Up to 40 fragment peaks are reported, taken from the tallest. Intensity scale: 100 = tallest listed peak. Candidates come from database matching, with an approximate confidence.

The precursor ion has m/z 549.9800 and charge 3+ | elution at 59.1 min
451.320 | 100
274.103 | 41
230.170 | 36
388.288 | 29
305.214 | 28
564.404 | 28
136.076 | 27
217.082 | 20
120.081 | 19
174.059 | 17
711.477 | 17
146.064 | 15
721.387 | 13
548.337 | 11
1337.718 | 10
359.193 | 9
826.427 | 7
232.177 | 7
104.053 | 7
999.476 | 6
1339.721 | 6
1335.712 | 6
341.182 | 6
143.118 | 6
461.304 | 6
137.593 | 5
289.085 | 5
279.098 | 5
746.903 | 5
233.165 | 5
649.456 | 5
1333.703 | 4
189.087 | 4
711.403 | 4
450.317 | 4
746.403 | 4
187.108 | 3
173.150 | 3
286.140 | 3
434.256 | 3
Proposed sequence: (+42.01)-MDK(+304.21)YDVVK(+304.21) (good)
Formula: C62[13C]14H124N12[15N]4O21S | Observed mass: 1646.918 Da
Annotated peaks:
451.320 | 100 <y1>
274.103 | 41 <?>
230.170 | 36 <?>
388.288 | 29 <?>
305.214 | 28 <whole tag>
564.404 | 28 <?>
136.076 | 27 <Y immonium>
217.082 | 20 <?>
120.081 | 19 <?>
174.059 | 17 <b1>
711.477 | 17 <?>
146.064 | 15 <a1>
721.387 | 13 <b3>
548.337 | 11 <?>
1337.718 | 10 <?>
359.193 | 9 <?>
826.427 | 7 <int. DK(+304.21)YD>
232.177 | 7 <?>
104.053 | 7 <M immonium>
999.476 | 6 <b5>
1339.721 | 6 <?>
1335.712 | 6 <?>
341.182 | 6 <?>
143.118 | 6 <?>
461.304 | 6 <?>
137.593 | 5 <?>
289.085 | 5 <b2>
279.098 | 5 <?>
746.903 | 5 <?>
233.165 | 5 <?>
649.456 | 5 <y3>
1333.703 | 4 <?>
189.087 | 4 <?>
711.403 | 4 <int. DK(+304.21)Y>
450.317 | 4 <?>
746.403 | 4 <?>
187.108 | 3 <?>
173.150 | 3 <?>
286.140 | 3 <?>
434.256 | 3 <?>

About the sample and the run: This one is from Arabidopsis thaliana. Recorded for this sample: material: seedlings; medium: MS solid medium. The proteins had been digested by trypsin. How were the spectra acquired? On Q Exactive HF, using HCD.